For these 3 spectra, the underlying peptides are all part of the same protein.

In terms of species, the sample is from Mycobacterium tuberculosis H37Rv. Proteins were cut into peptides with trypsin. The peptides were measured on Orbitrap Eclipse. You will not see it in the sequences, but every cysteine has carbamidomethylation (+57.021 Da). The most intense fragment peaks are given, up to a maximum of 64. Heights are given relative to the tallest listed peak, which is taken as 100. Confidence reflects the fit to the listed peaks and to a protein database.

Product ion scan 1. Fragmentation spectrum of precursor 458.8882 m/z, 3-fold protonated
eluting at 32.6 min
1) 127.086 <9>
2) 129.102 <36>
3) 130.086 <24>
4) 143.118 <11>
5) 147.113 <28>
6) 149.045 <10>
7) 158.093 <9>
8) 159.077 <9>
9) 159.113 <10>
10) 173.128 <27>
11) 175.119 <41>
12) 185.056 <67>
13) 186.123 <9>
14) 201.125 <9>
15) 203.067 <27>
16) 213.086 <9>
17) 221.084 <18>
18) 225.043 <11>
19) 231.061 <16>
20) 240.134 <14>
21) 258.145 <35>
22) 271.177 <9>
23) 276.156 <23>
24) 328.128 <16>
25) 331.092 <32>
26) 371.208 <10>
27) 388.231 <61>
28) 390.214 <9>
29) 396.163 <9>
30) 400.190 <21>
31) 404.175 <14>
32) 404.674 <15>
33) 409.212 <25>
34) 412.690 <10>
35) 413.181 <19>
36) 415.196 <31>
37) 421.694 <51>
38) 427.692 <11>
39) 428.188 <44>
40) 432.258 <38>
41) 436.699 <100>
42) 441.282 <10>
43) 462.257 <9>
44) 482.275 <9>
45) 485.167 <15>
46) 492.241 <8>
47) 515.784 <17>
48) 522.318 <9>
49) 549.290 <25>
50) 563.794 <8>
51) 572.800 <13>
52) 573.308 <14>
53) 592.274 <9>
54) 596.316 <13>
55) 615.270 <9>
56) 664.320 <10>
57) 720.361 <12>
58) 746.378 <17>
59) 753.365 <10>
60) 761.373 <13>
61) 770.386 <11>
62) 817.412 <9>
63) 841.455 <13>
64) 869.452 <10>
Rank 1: DDNLRPN[Deamidated]SSVEK
Estimated confidence: near certain
Could also be: none
Peak annotations: y1-H2O at 129.102; y2-H2O at 258.145; y1 at 147.113; a2 at 203.067; y5 at 549.290; y1-NH3 at 130.086; y2 at 276.156; y9++ at 515.784; b2 at 231.061; y10++ at 572.800; y7 at 761.373; y6 at 664.320; y4 at 462.257; y10-H2O++ at 563.794

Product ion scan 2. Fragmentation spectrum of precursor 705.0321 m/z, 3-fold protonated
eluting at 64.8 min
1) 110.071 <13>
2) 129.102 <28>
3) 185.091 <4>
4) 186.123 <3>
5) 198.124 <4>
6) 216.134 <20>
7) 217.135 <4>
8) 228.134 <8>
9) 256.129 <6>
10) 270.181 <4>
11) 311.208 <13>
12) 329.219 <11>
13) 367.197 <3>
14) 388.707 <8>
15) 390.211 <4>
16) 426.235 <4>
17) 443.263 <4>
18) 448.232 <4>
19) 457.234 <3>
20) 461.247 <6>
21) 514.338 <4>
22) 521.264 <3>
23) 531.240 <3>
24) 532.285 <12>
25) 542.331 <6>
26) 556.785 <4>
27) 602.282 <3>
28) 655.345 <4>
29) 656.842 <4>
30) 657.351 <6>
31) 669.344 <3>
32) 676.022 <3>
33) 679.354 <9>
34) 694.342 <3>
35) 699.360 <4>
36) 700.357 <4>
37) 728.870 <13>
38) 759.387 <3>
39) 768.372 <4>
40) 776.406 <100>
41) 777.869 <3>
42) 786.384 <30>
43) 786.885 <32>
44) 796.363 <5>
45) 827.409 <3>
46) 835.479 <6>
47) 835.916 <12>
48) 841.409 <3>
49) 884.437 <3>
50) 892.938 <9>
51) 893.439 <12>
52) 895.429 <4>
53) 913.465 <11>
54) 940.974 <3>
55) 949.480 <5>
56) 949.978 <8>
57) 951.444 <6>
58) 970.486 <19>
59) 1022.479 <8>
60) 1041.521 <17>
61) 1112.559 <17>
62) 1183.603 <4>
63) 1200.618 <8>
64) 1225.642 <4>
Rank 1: SKLNVN[Deamidated]GSSLAAGHPFAATGGR
Estimated confidence: near certain
Could also be: none
Peak annotations: y8 at 776.406; y17++ isotope at 786.885; y17++ at 786.384; b2 at 216.134; y10 at 970.486; y12 at 1112.559; y11 at 1041.521; b3-H2O at 311.208; imm. H at 110.071; y16++ at 728.870; y18++ at 835.916; y19++ isotope at 893.439; y6 at 532.285; b3 at 329.219; y9 at 913.465; y7 at 679.354; y19++ at 892.938; int LN at 228.134; b13 at 1200.618; y8++ at 388.707; y20++ isotope at 949.978; y5 at 461.247; b5 at 542.331; b6 at 657.351; y20++ at 949.480; b4 at 443.263; b2 isotope at 217.135; y12++ at 556.785; y15++ at 700.357; y4 at 390.211; a5 at 514.338; b4-NH3 at 426.235; y14++ at 656.842; y9-H2O++ at 448.232; b13-NH3 at 1183.603; precursor-NH3+++ at 699.360; b2-H2O at 198.124; y13 at 1225.642; b14++ at 669.344; y11++ at 521.264; y8-NH3 at 759.387; y9++ at 457.234; y21+++ at 676.022; y18-NH3++ at 827.409; y17-NH3++ at 777.869; y20-NH3++ at 940.974

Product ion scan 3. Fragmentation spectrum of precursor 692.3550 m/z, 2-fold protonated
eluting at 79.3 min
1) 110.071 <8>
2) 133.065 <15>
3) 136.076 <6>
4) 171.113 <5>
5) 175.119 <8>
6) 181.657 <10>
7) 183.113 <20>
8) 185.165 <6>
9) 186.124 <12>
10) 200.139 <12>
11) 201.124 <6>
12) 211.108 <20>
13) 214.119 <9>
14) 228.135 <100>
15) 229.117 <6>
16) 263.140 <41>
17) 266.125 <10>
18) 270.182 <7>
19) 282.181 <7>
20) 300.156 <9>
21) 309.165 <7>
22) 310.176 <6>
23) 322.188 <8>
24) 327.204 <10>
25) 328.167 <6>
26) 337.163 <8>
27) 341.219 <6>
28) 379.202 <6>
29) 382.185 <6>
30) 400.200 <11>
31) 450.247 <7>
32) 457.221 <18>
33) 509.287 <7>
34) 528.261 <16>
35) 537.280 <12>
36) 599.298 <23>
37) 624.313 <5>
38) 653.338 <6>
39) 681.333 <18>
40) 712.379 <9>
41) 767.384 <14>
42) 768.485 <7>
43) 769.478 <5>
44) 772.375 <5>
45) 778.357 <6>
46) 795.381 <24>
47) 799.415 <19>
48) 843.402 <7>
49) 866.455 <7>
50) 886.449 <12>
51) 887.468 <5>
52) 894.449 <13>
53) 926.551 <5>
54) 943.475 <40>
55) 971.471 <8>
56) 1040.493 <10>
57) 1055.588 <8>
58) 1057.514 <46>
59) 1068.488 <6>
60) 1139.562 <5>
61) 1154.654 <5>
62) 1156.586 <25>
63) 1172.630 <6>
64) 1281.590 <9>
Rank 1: LNVNGSSLAAGHPF
Estimated confidence: near certain
Could also be: none
Peak annotations: b2 at 228.135; y11 at 1057.514; y2 at 263.140; y10 at 943.475; y12 at 1156.586; y6 at 599.298; int SL-H2O at 183.113; b2-NH3 at 211.108; y8 at 799.415; y4 at 457.221; y5 at 528.261; int NV-CO at 186.124; a2 at 200.139; y9 at 886.449; y3 at 400.200; b3 at 327.204; y11-NH3 at 1040.493; int AGH at 266.125; int NV at 214.119; y7 at 712.379; int AAGH at 337.163; imm. H at 110.071; b3-NH3 at 310.176; int SL at 201.124; y12-NH3 at 1139.562

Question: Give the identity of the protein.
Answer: Probable acetyl-CoA acyltransferase FadA2 (3-ketoacyl-CoA thiolase) (Beta-ketothiolase) (fadA2, O86361).

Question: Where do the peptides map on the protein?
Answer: DDNLRPNSSVEK (234-245), SKLNVNGSSLAAGHPFAATGGR (377-398), LNVNGSSLAAGHPF (379-392).

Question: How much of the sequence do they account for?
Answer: Residue count: 34 covered of 440 total (8%).